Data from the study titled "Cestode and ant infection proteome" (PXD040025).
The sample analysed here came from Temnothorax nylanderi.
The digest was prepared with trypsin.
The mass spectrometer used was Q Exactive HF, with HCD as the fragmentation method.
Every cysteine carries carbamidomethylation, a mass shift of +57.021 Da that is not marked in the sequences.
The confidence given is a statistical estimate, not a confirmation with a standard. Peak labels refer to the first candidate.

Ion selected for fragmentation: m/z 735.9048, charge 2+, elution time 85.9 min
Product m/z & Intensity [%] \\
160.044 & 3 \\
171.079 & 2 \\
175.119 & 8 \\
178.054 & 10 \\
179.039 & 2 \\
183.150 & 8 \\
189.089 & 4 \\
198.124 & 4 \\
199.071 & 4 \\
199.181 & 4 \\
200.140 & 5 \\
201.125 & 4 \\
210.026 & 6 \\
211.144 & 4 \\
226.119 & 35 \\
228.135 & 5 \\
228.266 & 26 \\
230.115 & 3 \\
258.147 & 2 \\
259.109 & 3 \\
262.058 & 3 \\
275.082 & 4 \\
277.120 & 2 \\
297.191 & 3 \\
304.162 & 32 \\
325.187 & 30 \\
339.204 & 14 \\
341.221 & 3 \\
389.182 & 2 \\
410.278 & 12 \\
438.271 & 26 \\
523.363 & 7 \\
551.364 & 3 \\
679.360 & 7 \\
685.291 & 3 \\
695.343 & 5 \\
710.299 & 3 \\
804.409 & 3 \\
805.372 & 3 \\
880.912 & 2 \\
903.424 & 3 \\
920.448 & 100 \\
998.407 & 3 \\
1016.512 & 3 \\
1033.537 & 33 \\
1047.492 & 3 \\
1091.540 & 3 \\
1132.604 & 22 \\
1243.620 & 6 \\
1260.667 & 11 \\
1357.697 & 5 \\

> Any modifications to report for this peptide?
No, none.

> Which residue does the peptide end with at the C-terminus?
Residue: arginine (R).

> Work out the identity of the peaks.
y1 +R (175.12), y2 +E (304.16), y5 +YID (695.34), y7 +PQ (920.45), y8 +L (1033.54), y9 +V (1132.60), y10 +Q (1260.67), y11 +P (1357.70), y11 2+ (679.36), b2 +LP (211.14), b3 +Q (339.20), b4 +V (438.27), b5 +L (551.36), y6-H2O (805.37), y7-NH3 (903.42), y8-NH3 (1016.51), y10-NH3 (1243.62), a2 (183.15), a4 (410.28), a5 (523.36), internal PQ-CO (198.12), internal QV-CO (200.14), internal PQ (226.12), internal QV (228.14), internal PQV (325.19), internal QVL (341.22), internal PQY (389.18)

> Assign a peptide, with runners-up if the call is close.
LPQVLPQYIDER
Estimated confidence: almost certain
Could also be: none found